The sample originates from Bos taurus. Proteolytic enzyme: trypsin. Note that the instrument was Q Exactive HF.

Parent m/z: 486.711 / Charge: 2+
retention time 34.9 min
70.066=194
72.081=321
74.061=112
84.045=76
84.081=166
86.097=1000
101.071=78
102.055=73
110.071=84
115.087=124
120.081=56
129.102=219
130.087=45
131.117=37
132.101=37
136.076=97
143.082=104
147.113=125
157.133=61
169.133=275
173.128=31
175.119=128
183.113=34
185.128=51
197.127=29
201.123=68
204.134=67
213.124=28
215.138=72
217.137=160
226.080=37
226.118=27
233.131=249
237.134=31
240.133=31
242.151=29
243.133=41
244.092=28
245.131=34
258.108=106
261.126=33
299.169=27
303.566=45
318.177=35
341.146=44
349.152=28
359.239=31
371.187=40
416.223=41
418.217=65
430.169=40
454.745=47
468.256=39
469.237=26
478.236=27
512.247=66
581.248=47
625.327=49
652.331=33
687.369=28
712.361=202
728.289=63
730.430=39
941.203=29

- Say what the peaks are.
  147.113 [y1 +K]; 204.134 [y2 +G]; 728.289 [y6]; 430.169 [y7^2 +M]; 245.131 [b2 +LM]; 129.102 [y1-H2O]; 130.087 [y1-NH3]; 217.137 [a2]; 84.081 [imm(K-NH3)]; 86.097 [imm(L/I)]; 120.081 [imm(F)]

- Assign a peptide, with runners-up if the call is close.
  * LMM[+15.9949]DFDGK (confidence 99%)

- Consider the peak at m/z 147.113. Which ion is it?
  At m/z 147.113 the ion is y1, which denotes the last residue (K), charge 1+.

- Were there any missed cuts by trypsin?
  None.

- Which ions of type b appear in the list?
  b2.